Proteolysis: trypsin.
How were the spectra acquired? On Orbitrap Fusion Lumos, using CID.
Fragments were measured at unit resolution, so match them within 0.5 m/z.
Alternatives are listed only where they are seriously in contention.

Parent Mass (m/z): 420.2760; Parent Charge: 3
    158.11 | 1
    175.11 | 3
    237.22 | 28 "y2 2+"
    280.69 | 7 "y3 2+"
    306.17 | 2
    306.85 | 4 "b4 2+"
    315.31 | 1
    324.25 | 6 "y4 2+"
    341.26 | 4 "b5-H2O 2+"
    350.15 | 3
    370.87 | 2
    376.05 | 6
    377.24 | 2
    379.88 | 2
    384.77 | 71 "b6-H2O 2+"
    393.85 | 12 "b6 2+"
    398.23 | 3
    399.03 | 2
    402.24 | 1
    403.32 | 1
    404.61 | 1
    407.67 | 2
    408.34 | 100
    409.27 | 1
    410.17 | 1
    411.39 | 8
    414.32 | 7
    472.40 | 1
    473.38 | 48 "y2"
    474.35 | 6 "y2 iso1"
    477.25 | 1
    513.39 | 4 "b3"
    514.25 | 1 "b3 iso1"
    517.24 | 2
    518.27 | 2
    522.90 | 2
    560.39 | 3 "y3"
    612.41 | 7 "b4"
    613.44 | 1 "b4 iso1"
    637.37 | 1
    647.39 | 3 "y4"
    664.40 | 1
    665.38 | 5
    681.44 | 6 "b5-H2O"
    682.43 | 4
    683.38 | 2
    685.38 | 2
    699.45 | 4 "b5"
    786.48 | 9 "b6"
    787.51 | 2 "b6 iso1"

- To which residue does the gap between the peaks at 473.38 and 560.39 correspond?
  It works out to 87.01, which fits serine (S) (residue mass 87.03).

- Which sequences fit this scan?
  1. [TMT6plex]-AVIVSSPK[TMT6plex] (0.99)

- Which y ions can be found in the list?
  y2, y3 and y4.